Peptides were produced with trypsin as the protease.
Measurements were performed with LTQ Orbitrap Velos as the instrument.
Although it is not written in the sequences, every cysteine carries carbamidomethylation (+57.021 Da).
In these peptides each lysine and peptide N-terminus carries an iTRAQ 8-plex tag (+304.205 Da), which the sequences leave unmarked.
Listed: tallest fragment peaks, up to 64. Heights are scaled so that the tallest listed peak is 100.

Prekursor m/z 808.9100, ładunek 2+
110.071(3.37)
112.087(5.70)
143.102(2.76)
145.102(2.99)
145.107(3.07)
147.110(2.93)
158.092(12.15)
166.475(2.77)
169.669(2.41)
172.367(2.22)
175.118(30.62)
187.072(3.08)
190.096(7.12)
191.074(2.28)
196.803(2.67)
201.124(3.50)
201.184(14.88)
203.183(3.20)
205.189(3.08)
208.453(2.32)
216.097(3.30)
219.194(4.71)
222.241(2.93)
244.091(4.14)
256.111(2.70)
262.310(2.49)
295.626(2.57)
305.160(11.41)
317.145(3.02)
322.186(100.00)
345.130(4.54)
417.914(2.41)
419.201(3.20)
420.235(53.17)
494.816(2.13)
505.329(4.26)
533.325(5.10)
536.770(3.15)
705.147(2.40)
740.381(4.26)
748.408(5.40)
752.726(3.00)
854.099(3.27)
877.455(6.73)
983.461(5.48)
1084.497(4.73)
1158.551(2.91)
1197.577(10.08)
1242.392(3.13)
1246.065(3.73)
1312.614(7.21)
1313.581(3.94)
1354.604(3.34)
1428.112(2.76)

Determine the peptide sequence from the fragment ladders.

The 2+ precursor ion, m/z 808.9100, has neutral mass 1615.805 Da.

Beginning at water plus a proton (19.018), read the y ions from the C-terminus:
y1 175.118: +156.100 = R
y2 322.186: +147.068 = F
y(n) 740.381: +418.195 = an unassigned stretch
y(n) 983.461: +243.080 = a gap (could be D + Q, or E + N, in either order)
y(n) 1084.497: +101.036 = T
y(n) 1197.577: +113.080 = L/I
Remaining mass between the last y ion and MH+: 419.24 = D with the terminal +304.21

b series, reading in from the N-terminus, initial value a proton (1.007):
b1 420.235: +419.228 = D with the terminal +304.21
b2 533.325: +113.090 = L/I
b(n) 748.408: +215.083 = a gap (could be N + T, or Q + S, in either order)
b(n) 877.455: +129.047 = E

b 748.408 plus y 983.461 differs from the neutral mass plus two protons by 114.05 = maybe N, or G + G

The steps fix DLT<114.05>E<418.195>FR, where a mass stands for residues that they leave open. L is written for L/I.

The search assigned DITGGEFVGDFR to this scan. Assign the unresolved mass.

Gap 114.05 -> GG (114.043)
Gap 418.195 -> FVGD (418.185)
Whole peptide: calculated 1615.815 Da, measured 1615.805.

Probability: 99%
Annotation:
- imm. R-NH3, 112.087
- y1-NH3, 158.092
- y1, 175.118
- internal-GE, 187.072
- internal-TGG, 216.097
- internal-GGE, 244.091
- y2-NH3, 305.160
- y2, 322.186
- y3-H2O, 419.201
- b1, 420.235
- a2, 505.329
- b2, 533.325
- y6, 740.381
- b5, 748.408
- b6, 877.455
- y9, 983.461
- y10, 1084.497
- y11, 1197.577